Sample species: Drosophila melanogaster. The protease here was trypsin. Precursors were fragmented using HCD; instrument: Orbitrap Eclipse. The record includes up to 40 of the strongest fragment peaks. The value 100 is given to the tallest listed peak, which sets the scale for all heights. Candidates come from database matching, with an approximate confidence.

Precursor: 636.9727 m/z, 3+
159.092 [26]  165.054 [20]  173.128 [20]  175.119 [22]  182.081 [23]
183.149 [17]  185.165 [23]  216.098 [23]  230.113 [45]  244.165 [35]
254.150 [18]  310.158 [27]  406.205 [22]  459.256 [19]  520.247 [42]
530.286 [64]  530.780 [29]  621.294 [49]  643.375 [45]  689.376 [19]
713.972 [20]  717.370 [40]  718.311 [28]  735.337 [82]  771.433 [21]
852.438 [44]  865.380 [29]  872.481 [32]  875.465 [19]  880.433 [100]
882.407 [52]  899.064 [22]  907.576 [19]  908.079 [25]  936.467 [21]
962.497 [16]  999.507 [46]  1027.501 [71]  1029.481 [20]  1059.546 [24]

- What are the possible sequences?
  GITRASMYFFNTNSSGR
Confidence: 99%

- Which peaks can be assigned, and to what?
  175.119: y1, 406.205: y4, 520.247: y5, 621.294: y6, 735.337: y7, 882.407: y8, 1029.481: y9, 717.370: b7, 880.433: b8, 1027.501: b9, 718.311: y7-NH3, 865.380: y8-NH3, 254.150: b3-H2O, 244.165: a3, 689.376: a7, 852.438: a8, 999.507: a9, 216.098: int. NT
Likely also present: GTLIGHNGWVTQIATNPK, 3+, precursor 636.34. Ions: 459.256: y4, 643.375: y6, 771.433: y7, 872.481: y8, 936.467: b9